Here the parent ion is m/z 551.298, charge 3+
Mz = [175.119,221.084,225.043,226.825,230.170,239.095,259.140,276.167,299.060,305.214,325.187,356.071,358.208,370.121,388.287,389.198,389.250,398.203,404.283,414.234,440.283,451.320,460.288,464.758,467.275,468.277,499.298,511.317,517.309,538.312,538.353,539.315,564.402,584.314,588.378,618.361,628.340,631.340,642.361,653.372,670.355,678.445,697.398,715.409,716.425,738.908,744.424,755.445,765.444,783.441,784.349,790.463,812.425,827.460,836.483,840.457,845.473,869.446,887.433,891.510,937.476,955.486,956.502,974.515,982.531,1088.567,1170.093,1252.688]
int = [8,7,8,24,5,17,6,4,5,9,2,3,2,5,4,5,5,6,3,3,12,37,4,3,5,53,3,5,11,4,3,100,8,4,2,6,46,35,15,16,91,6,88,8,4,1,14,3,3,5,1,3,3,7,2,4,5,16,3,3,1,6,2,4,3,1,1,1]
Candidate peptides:
1) [TMTpro]-YAMIGD[Dehydrated]PTGALTR, favoured, 75%
2) [TMTpro]-YAMIGDPT[Dehydrated]GALTR, outside chance, 10%
Positional isomers that this scan does not fully resolve.
Peak labels (best match):
- 175.119: y1
- 276.167: y2
- 389.250: y3
- 460.288: y4
- 517.309: y5
- 618.361: y6
- 715.409: y7
- 358.208: y7++
- 812.425: y8
- 869.446: y9
- 982.531: y10
- 468.277: b1
- 539.315: b2
- 670.355: b3
- 783.441: b4
- 840.457: b5
- 937.476: b6
- 259.140: y2-NH3
- 499.298: y5-H2O
- 697.398: y7-H2O
- 398.203: y8-NH3++
- 440.283: a1
- 511.317: a2
- 642.361: a3
- 755.445: a4
- 305.214: tag ion

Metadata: The digest was prepared with trypsin. Spectra were acquired on Orbitrap Fusion Lumos.